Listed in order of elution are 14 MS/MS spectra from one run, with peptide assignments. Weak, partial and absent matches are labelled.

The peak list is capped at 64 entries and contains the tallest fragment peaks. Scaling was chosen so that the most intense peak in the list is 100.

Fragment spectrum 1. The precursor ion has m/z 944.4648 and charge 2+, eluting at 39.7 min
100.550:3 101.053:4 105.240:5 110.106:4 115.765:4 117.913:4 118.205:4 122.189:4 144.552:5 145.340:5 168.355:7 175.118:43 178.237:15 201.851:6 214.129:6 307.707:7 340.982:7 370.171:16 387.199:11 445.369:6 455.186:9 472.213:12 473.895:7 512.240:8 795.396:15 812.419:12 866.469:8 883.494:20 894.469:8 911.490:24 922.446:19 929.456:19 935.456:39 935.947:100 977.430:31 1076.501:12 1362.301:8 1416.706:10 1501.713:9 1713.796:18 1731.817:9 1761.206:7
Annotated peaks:
175.118: y1
214.129: b2
370.171: y3-NH3
387.199: y3
455.186: b4-NH3
472.213: b4
795.396: b7-NH3
812.419: b7
883.494: a8
894.469: b8-NH3
911.490: b8
935.456: p-H2O++
935.947: p-NH3++
977.430: y9
1076.501: y10
1416.706: y13
1501.713: b14
1713.796: b16
1731.817: y16
Proposed peptide: RGEEVLQVPMSSTSPDR, probability 0.90
Mods: none
Protein's organism: Felis catus
Neutral mass: 1886.915 Da

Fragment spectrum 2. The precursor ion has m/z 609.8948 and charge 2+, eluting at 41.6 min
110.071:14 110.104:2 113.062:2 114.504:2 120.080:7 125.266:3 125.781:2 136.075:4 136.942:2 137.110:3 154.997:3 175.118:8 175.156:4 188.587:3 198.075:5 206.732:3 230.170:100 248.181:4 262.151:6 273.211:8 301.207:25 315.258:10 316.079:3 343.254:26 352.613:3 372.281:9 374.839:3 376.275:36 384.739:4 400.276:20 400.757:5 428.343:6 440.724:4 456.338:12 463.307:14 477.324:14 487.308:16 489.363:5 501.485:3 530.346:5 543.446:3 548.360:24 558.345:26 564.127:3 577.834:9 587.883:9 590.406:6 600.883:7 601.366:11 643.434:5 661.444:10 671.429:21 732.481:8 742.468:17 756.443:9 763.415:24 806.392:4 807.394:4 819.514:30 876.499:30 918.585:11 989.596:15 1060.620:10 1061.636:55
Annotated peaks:
230.170: cleaved tag
273.211: a1
301.207: b1
372.281: a2
376.275: y1
400.276: b2
477.324: y2
487.308: b3
530.346: y3-H2O
548.360: y3
558.345: b4
600.883: p-H2O++
643.434: y4-H2O
661.444: y4
671.429: b5
732.481: y5
742.468: b6
819.514: y6
918.585: y7
Proposed peptide: (+229.16)-AVSAIATK(+229.16), probability 0.99
Mods: a TMT 6/10/11-plex tag on the N-terminus and a TMT 6/10/11-plex tag on K8
Protein's organism: Felis catus
Neutral mass: 1217.775 Da
Termini: one end was not made by the enzyme

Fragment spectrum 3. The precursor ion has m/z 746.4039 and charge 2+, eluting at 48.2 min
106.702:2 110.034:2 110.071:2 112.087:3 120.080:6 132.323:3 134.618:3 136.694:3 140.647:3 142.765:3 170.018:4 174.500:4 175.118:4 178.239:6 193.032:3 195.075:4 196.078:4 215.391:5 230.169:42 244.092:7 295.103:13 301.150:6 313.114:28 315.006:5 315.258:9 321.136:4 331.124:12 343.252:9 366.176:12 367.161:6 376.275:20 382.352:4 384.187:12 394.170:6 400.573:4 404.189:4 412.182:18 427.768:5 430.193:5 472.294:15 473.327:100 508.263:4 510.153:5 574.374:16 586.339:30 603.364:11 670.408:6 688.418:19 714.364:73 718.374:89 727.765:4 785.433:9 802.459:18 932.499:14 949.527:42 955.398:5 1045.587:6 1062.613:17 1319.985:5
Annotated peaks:
120.080: immonium F
230.169: cleaved tag
244.092: b2
301.150: int(NSV)
313.114: b3-H2O
331.124: b3
376.275: y1
412.182: b4-H2O
430.193: b4
473.327: y2
574.374: y3
670.408: y4-H2O
688.418: y4
785.433: y5-NH3
802.459: y5
932.499: y6-NH3
949.527: y6
1045.587: y7-NH3
1062.613: y7
Proposed peptide: ENSVIFNNTPK(+229.16), probability 0.99
Mods: a TMT 6/10/11-plex tag on K11
Protein's organism: Felis catus
Neutral mass: 1490.793 Da

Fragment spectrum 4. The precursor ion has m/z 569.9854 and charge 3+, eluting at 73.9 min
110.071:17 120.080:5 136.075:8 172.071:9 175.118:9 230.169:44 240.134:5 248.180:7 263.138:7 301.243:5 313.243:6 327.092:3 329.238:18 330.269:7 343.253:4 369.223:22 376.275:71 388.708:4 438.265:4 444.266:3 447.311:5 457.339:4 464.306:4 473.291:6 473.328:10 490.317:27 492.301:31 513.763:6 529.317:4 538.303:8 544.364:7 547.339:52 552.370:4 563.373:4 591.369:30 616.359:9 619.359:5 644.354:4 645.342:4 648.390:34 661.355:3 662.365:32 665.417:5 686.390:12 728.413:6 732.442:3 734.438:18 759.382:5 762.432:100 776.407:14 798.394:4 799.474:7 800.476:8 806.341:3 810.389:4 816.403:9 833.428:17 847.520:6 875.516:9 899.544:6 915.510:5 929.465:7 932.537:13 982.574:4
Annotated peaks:
136.075: immonium Y
172.071: int(GN)
230.169: cleaved tag
263.138: int(YV)
301.243: a1
329.238: b1
376.275: y1
388.708: y5++
464.306: a2
473.291: y2-NH3
490.317: y2
492.301: b2
547.339: y3
563.373: a3
591.369: b3
644.354: y4-H2O
645.342: y4-NH3
648.390: b4
662.365: y4
734.438: a5
759.382: y5-NH3
762.432: b5
776.407: y5
816.403: y6-NH3
833.428: y6
847.520: a6
875.516: b6
915.510: b7-NH3
932.537: b7
Proposed peptide: (+229.16)-VYVGNLGNN(+0.98)GNK(+229.16), probability 0.99
Mods: a TMT 6/10/11-plex tag on the N-terminus, deamidation on N9 and a TMT 6/10/11-plex tag on K12
Protein's organism: Felis catus
Neutral mass: 1706.934 Da

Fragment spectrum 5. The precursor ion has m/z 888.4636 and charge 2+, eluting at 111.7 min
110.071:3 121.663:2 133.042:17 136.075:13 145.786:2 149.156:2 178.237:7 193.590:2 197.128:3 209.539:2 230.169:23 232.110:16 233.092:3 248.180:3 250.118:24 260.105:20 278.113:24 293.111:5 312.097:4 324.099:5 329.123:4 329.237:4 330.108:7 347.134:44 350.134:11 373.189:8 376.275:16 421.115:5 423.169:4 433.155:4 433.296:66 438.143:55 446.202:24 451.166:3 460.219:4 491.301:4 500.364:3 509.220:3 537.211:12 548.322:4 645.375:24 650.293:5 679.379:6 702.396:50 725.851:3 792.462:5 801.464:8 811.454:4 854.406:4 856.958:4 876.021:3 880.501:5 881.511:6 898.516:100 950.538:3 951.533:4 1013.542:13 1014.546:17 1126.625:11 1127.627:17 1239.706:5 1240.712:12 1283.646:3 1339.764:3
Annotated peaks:
133.042: immonium C(cam)
136.075: immonium Y
197.128: int(PV)
230.169: cleaved tag
250.118: a2
260.105: b2-H2O
278.113: b2
324.099: int(YC(+57.02))
373.189: int(C(+57.02)VI)
376.275: y1
421.115: b3-NH3
423.169: int(YC(+57.02)V)
433.296: y2
438.143: b3
537.211: b4
548.322: y3
645.375: y4
650.293: b5
702.396: y5
801.464: y6
880.501: y7-H2O
898.516: y7
1013.542: y8
1126.625: y9
1239.706: y10
Proposed peptide: NYC(+57.02)VILDPVGPDGK(+229.16), probability 0.99
Mods: carbamidomethylation on C3 and a TMT 6/10/11-plex tag on K14
Neutral mass: 1774.913 Da

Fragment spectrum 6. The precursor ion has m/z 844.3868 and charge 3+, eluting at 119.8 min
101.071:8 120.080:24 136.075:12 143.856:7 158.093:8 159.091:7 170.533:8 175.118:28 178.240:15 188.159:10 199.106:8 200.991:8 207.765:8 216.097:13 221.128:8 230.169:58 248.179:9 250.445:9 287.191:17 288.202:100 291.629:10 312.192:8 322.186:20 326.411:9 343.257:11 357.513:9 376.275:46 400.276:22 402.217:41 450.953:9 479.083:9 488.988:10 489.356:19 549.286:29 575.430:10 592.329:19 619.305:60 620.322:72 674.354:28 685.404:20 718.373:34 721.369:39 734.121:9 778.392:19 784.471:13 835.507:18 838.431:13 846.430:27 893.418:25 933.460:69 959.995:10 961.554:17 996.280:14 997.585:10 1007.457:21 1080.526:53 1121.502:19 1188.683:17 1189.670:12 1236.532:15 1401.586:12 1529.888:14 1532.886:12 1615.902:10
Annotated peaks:
101.071: immonium Q
120.080: immonium F
158.093: y1-NH3
175.118: y1
216.097: int(NT)
230.169: cleaved tag
287.191: b1
288.202: y2
402.217: b2
549.286: b3
592.329: a4
619.305: y5
620.322: b4
718.373: y6
721.369: b5
778.392: b6
846.430: y7
893.418: b7
933.460: y8
1007.457: b8
1080.526: y9
1121.502: b9
1236.532: b10
Proposed peptide: (+229.16)-GDFATGN(+0.98)NNDNTFSQVSEDLR, probability 0.95
Mods: a TMT 6/10/11-plex tag on the N-terminus and deamidation on N7
Protein's organism: Felis catus
Neutral mass: 2530.139 Da

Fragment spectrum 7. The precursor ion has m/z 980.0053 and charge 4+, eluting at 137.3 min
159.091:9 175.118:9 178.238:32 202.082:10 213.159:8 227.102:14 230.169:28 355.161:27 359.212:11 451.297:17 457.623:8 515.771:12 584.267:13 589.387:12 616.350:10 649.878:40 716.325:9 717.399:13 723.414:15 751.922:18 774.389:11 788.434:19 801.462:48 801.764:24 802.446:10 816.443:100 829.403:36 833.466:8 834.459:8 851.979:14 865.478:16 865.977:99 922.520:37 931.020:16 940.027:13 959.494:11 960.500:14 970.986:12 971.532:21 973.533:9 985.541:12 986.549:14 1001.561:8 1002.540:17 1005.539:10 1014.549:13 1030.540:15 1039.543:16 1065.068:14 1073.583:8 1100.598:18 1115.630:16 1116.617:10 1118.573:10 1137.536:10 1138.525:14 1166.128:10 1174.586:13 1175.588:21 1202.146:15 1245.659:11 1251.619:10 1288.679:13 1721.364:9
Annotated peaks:
230.169: cleaved tag
355.161: int(PEQ)
451.297: b5++
584.267: int(PEQTQ)
649.878: b10++
723.414: b11++
751.922: b12++
816.443: b13++
829.403: y8
865.977: b14++
922.520: b15++
1014.549: b17-NH3++
1039.543: y10
1065.068: b18-NH3++
1073.583: b18++
1166.128: b20++
Proposed peptide: (+229.16)-VGGTK(+229.16)PAGGDFGEVLNSTANASATSEPLPEQTQGGL selected as M+1, probability 0.90
Mods: a TMT 6/10/11-plex tag on the N-terminus and a TMT 6/10/11-plex tag on K5
Protein's organism: Felis catus
Neutral mass: 3915.992 Da (M+1 peak)

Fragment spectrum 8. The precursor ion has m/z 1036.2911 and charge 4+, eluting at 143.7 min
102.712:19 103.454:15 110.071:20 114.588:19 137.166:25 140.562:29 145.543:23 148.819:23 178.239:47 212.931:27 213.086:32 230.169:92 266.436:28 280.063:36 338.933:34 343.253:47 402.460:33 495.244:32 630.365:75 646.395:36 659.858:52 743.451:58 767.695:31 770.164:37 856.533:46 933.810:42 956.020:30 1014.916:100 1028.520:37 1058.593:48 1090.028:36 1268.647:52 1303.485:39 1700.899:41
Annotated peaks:
230.169: cleaved tag
343.253: b1
630.365: b4
659.858: y9++
743.451: b5
856.533: b6
1028.520: y22+++
1058.593: b8
1268.647: y17++
Proposed peptide: (+229.16)-ITADLLSN(+0.98)GIDVYPQK(+229.16)EFDEDSEDRLVNEK(+229.16) selected as M+1, probability 0.60; or something unlisted, probability 0.40
Neutral mass: 4141.135 Da (M+1 peak)

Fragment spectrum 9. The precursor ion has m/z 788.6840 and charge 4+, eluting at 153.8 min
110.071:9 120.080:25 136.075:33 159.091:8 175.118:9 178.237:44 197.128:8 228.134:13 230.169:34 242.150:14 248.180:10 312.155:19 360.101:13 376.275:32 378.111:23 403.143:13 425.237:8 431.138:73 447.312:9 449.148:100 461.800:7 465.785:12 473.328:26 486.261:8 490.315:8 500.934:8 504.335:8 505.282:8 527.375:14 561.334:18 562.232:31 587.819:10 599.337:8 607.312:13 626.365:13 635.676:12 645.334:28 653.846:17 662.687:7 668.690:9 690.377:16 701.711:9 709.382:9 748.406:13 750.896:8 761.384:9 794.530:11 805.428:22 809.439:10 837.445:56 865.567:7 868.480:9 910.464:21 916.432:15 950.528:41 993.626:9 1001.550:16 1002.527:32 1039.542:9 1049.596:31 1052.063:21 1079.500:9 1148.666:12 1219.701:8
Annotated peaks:
120.080: immonium F
175.118: y1
230.169: cleaved tag
360.101: int(DED)
561.334: y5
607.312: b12+++
668.690: b14+++
690.377: y6
701.711: b15+++
709.382: b8++
750.896: b9-H2O++
809.439: b10++
837.445: y7
910.464: b12++
950.528: y8
1002.527: b14++
1049.596: y9
1052.063: b15++
1148.666: y10
1219.701: y11
Proposed peptide: VK(+229.16)EDEDDK(+229.16)TVSDLAVVLFETATLR, probability 0.90
Mods: a TMT 6/10/11-plex tag on K2 and a TMT 6/10/11-plex tag on K8
Protein's organism: Felis catus
Neutral mass: 3150.707 Da

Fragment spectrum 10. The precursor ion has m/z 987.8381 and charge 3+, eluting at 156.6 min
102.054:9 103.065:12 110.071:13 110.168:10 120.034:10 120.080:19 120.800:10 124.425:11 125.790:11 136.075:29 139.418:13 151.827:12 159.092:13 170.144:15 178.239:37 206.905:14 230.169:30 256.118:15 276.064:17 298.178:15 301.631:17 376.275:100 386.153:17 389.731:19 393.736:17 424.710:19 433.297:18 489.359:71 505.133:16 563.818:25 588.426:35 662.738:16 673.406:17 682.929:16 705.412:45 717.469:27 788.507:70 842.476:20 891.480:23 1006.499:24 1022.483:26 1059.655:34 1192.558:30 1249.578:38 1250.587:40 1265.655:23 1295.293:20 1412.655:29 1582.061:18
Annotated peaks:
102.054: immonium E
120.080: immonium F
136.075: immonium Y
230.169: cleaved tag
276.064: int(C(+57.02)D)
376.275: y1
489.359: y2
588.426: y3
705.412: b5
717.469: y4
788.507: y5
891.480: b7
1006.499: b8
1059.655: y8
1192.558: b10
1249.578: b11
1250.587: b11 isotope
1412.655: b12
Proposed peptide: (+229.16)-LASGFGEDADGYC(+57.02)DTITAVAEVIK(+229.16) selected as M+1, probability 0.99
Mods: a TMT 6/10/11-plex tag on the N-terminus, carbamidomethylation on C13 and a TMT 6/10/11-plex tag on K24
Protein's organism: Felis catus
Neutral mass: 2960.492 Da (M+1 peak)

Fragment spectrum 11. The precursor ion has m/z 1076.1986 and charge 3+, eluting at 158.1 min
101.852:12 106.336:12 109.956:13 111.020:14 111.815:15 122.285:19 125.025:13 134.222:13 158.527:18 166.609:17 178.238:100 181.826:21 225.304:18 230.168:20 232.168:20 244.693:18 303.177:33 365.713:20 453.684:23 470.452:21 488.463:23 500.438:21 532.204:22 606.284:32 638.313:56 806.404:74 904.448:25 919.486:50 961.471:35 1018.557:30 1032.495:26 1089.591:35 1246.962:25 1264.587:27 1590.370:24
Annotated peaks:
230.168: cleaved tag
303.177: y2
532.204: int(PDGFD)
606.284: y5
638.313: b3
806.404: b5
904.448: y8
919.486: b6
961.471: y9
1018.557: b7
1032.495: y10
1089.591: b8
1264.587: y12
Proposed peptide: (+229.16)-YMNPAIVAPDGFDIIDMTAGGQITSDQR selected as M+1, probability 0.90
Mods: a TMT 6/10/11-plex tag on the N-terminus
Protein's organism: Felis catus
Neutral mass: 3225.574 Da (M+1 peak)

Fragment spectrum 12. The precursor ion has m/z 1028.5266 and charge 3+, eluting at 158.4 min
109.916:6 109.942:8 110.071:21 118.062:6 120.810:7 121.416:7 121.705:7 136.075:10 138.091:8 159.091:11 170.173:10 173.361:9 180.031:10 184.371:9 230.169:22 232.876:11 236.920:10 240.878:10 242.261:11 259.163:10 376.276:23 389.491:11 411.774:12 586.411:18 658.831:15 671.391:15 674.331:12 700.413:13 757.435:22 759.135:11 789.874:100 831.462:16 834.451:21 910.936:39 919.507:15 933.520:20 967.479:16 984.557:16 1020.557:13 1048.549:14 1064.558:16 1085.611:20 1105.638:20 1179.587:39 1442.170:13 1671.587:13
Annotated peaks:
110.071: immonium H
136.075: immonium Y
230.169: cleaved tag
376.276: y1
658.831: b9++
671.391: b4
700.413: y5-CH4SO
757.435: y6-CH4SO
789.874: b11++
834.451: b5
910.936: b13++
933.520: b6
967.479: b14++
1064.558: b7
1085.611: y10-CH4SO
1179.587: b8
Proposed peptide: (+229.16)-DIVNYVMDHFDIEITGGLGPSM(+15.99)GK(+229.16) selected as M+1, probability 0.85; or something unlisted, probability 0.15
Mods: a TMT 6/10/11-plex tag on the N-terminus, oxidation on M22 and a TMT 6/10/11-plex tag on K24
Protein's organism: Felis catus
Neutral mass: 3082.558 Da (M+1 peak)

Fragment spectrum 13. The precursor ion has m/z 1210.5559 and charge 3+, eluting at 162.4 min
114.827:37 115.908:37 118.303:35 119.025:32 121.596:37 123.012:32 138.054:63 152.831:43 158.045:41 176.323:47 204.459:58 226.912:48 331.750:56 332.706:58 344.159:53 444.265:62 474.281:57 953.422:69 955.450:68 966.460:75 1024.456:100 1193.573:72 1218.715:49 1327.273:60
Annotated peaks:
444.265: b2
953.422: b6
966.460: y7
1024.456: b7
1193.573: y10
Proposed peptide: (+229.16)-VN(+0.98)GC(+57.02)YEALSGGATTEGFEDFTGGIAEWYELR, probability 0.60; or something unlisted, probability 0.40
Neutral mass: 3628.646 Da

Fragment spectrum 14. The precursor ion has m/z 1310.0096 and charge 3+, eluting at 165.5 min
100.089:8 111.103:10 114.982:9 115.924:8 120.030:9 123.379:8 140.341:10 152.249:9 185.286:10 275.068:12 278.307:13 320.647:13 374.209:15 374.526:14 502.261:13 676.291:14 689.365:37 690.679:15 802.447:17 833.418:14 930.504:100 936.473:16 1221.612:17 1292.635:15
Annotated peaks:
502.261: int(LQPY)
689.365: b5
802.447: b6
930.504: b7
936.473: y8
1221.612: y11
1292.635: y12
Proposed peptide: (+229.16)-SVASDLQPYLQTLPVTTEIDSFAGIDYSLTEAPR selected as M+1, probability 0.60; or something unlisted, probability 0.40
Neutral mass: 3927.007 Da (M+1 peak)

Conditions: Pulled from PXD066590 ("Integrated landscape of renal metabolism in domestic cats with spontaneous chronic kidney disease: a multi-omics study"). Biological source: Felis catus. Sample details: material: kidney cortex. Protease used: trypsin. Acquisition instrument: Orbitrap Fusion Lumos.